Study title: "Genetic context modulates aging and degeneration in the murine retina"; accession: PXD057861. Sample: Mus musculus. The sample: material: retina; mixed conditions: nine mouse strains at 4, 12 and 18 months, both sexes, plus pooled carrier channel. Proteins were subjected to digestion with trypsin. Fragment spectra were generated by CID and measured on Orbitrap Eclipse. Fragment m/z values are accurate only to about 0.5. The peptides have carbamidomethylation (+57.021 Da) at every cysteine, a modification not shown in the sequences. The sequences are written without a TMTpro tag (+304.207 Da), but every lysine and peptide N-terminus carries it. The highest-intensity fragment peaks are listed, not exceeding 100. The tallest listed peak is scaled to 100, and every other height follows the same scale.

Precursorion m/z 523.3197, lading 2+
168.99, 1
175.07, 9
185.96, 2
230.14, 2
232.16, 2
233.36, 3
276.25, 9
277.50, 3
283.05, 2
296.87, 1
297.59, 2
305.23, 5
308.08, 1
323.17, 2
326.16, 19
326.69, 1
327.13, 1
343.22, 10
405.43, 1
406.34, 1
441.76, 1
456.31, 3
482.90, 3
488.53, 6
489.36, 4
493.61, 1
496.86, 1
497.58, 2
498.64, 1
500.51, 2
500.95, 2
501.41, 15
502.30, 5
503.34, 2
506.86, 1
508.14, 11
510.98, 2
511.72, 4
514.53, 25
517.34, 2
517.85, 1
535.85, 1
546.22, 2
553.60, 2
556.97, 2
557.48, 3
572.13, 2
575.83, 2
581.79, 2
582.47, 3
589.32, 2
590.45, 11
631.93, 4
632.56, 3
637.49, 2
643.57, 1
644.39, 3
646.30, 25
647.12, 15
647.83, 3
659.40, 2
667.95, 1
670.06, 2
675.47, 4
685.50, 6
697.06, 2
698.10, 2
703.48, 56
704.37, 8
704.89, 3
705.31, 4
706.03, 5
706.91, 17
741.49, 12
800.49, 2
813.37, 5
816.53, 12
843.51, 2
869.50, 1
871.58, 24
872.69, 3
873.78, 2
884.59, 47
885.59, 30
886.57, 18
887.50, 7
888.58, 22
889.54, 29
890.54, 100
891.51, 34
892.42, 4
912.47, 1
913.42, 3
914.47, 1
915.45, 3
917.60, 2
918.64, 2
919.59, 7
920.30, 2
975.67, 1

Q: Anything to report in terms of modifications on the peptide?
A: No, none.

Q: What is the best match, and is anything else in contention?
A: PSTLPAR, high, 98%

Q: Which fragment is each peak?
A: 175.07 y1; 343.22 y3; 456.31 y4; 557.48 y5; 644.39 y6; 489.36 b2; 590.45 b3; 703.48 b4; 800.49 b5; 871.58 b6; 326.16 y3-NH3; 685.50 b4-H2O; 675.47 a4; 514.53 parent-H2O++; 704.37 b4 M+1; 872.69 b6 M+1

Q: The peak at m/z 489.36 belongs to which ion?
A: The annotation at m/z 489.36 is b2, which stands for the first 2 residues (PS), charge 1+.

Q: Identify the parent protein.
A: MORC family CW-type zinc finger protein 4 (Morc4, Q8BMD7), residues 441 to 447 (other genes whose proteins hold it: 1).